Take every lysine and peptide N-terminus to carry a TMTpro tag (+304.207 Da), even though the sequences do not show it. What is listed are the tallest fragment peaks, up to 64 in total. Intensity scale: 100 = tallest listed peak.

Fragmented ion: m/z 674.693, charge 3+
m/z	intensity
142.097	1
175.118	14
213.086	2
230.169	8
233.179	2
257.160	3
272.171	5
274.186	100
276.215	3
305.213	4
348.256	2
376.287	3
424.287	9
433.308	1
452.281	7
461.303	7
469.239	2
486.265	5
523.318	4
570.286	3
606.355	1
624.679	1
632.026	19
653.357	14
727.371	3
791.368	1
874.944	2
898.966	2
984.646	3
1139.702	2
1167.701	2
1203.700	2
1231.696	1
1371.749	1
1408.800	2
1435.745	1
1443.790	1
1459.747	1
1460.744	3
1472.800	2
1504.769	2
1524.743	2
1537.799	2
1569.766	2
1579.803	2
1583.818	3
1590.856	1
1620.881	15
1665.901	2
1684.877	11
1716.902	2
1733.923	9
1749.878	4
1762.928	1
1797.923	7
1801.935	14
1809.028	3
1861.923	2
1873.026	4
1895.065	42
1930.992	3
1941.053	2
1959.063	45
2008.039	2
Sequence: FAM[+15.9949]KEM[+15.9949]GTPDVR (confident)
Chemical formula: C75[13C]14H146N18[15N]4O26S2 | Calculated mass: 2021.0571 Da | Bond coverage: 7 of 11 | Protein: Large ribosomal subunit protein eL31 (Rpl31, P62900) | Position in protein: 52-63 | Species: Mus musculus | Residues whose order the peaks leave open: M3-E5, M6-G7, P9-D10
Fragment annotation:
142.097	1	?
175.118	14	y1
213.086	2	?
230.169	8	?
233.179	2	?
257.160	3	y2-NH3
272.171	5	?
274.186	100	y2
276.215	3	?
305.213	4	cleaved tag
348.256	2	?
376.287	3	?
424.287	9	a1
433.308	1	?
452.281	7	b1
461.303	7	?
469.239	2	y4-NH3
486.265	5	y4
523.318	4	b2
570.286	3	y5-NH3
606.355	1	b3-CH4SO
624.679	1	?
632.026	19	?
653.357	14	p-CH4SO+++
727.371	3	y7-CH4SO
791.368	1	y7
874.944	2	b10++
898.966	2	?
984.646	3	?
1139.702	2	?
1167.701	2	b5-CH4SO
1203.700	2	a5
1231.696	1	b5
1371.749	1	b7-CH4SO
1408.800	2	?
1435.745	1	b7
1443.790	1	?
1459.747	1	?
1460.744	3	?
1472.800	2	b8-CH4SO
1504.769	2	?
1524.743	2	?
1537.799	2	?
1569.766	2	?
1579.803	2	?
1583.818	3	?
1590.856	1	?
1620.881	15	?
1665.901	2	?
1684.877	11	b10-CH4SO
1716.902	2	?
1733.923	9	?
1749.878	4	?
1762.928	1	?
1797.923	7	?
1801.935	14	?
1809.028	3	?
1861.923	2	?
1873.026	4	?
1895.065	42	?
1930.992	3	?
1941.053	2	?
1959.063	45	?
2008.039	2	?

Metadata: The specimen is from Mus musculus. Sample conditions: strain: C57BL/6J; genotype: wild type; mixed in run: ages 6, 15, 24 and 30 months. Proteins were proteolysed with trypsin. Instrument | Orbitrap Fusion Lumos.